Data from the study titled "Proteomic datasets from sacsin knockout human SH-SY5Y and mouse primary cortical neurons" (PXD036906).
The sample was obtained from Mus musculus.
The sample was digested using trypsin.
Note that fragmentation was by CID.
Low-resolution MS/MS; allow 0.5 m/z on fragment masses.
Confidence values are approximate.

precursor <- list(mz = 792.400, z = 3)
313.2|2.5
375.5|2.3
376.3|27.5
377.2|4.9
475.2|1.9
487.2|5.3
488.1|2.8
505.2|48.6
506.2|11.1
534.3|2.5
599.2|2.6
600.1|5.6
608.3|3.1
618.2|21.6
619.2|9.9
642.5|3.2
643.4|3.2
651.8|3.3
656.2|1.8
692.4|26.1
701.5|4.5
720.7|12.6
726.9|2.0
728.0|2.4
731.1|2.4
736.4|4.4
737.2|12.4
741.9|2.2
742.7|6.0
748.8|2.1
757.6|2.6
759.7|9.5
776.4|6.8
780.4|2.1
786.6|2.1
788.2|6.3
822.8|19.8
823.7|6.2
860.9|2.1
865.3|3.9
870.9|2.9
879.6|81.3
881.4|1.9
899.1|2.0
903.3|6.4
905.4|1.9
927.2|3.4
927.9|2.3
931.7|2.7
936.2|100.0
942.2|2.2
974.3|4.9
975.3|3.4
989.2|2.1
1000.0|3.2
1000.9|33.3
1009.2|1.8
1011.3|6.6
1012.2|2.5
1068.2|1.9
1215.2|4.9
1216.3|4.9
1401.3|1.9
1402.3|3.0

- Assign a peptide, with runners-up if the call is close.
  1. [+229.1629]-DSGMEDFGFSVADGLLEK[+229.1629] [near certain]

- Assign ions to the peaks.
  376.3 = y1, 505.2 = y2, 618.2 = y3, 788.2 = y5, 903.3 = y6, 974.3 = y7, 1011.3 = b7, 1215.2 = b9, 608.3 = b9^2, 651.8 = b10^2, 737.2 = b12^2, 822.8 = b14^2, 879.6 = b15^2, 936.2 = b16^2, 1000.9 = b17^2, 487.2 = y2-18, 692.4 = b11-18^2, 377.2 = y1+i, 506.2 = y2+i, 619.2 = y3+i, 975.3 = y7+i, 1012.2 = b7+i

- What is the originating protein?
  Glutamate receptor-interacting protein 1 (Grip1, Q925T6), residues 1009 to 1026.

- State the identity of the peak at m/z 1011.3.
  Peak m/z 1011.3 -> b7: the first 7 residues (DSGMEDF), charge 1+.

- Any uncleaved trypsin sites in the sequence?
  None present.